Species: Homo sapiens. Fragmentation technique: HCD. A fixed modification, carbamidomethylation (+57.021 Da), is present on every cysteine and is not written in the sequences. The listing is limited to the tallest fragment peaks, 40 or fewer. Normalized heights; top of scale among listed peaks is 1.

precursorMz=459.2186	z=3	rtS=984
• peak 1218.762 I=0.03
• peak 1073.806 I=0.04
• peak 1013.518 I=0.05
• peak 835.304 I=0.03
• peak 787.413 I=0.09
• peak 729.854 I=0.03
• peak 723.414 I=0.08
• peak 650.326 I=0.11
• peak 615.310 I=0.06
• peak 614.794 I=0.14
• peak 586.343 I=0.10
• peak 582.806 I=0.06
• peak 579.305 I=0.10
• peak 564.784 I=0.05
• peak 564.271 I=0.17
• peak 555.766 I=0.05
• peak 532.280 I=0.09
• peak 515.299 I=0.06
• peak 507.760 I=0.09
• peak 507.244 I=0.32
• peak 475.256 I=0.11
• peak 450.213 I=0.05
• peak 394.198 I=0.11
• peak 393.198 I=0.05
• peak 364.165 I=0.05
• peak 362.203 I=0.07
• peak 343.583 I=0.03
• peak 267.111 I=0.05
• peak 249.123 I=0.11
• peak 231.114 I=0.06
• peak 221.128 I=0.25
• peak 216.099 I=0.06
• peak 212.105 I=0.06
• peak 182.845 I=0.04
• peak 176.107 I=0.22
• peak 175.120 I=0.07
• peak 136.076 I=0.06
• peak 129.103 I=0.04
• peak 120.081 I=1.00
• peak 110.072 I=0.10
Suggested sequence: FTNPEHASVAM[Oxidation]R (confidence 99%)
PTMs: oxidation on M11
Mass error: -0.8 ppm
Explained intensity: 66%
Bond coverage: 7 of 11
Source protein: RNA-binding protein 3 (RBM3, P98179)
Position in protein: 54-65
Neutral mass: 1374.634 Da
Annotated peaks: imm. H at 110.072, imm. F at 120.081, y1 at 175.120, internal NP at 212.105, internal TN at 216.099, a2 at 221.128, b2-H2O at 231.114, b2 at 249.123, internal EH at 267.111, y7-CH4SO++ at 362.203, internal PEH at 364.165, y3 at 393.198, y7++ at 394.198, y8-NH3++ at 450.213, y9++ at 507.244, y5-CH4SO at 515.299, y10++ at 564.271, y11++ at 614.794, y6 at 650.326